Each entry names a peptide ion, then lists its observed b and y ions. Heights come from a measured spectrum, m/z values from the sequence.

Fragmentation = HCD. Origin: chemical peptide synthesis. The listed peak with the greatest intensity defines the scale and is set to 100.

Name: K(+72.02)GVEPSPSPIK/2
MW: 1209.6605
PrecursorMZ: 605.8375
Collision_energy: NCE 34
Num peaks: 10
147.113 49 y1
258.145 72 b2
260.197 4 y2
357.213 100 b3
505.779 6 y10++
532.785 4 b10++
854.462 93 y8
953.530 45 y9
1010.552 85 y10
1064.562 13 b10

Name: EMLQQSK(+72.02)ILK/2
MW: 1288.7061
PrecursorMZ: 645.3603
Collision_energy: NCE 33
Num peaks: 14
147.113 56 y1
260.197 42 y2
261.090 70 b2
373.281 25 y3
374.174 8 b3
458.777 6 y7++
502.233 2 b4
515.319 4 y8++
573.397 24 y4
630.292 2 b5
660.429 75 y5
788.488 100 y6
916.546 70 y7
1029.630 55 y8

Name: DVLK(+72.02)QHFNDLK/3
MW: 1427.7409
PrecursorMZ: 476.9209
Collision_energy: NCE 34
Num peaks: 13
147.113 91 y1
215.103 37 b2
260.197 100 y2
375.224 3 y3
387.201 2 y6++
397.214 9 b6++
489.267 16 y4
551.288 33 y8++
607.830 36 y9++
636.335 35 y5
773.394 46 y6
901.453 20 y7
1101.569 6 y8

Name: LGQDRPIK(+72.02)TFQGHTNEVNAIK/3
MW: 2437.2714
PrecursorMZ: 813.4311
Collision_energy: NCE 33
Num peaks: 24
147.113 77 y1
260.197 100 y2
299.171 7 b3
331.234 7 y3
445.277 13 y4
490.780 20 b8++
513.272 12 y9++
541.304 14 b9++
570.299 7 b5
707.378 13 b12++
775.907 9 b13++
780.436 16 b7
787.431 12 y7
826.431 13 b14++
888.479 28 y8
947.974 54 b16++
980.552 18 b8
997.508 35 b17++
1054.530 51 b18++
1082.559 40 y10
1090.048 43 b19++
1228.668 15 b10
1356.727 15 b11
1413.749 26 b12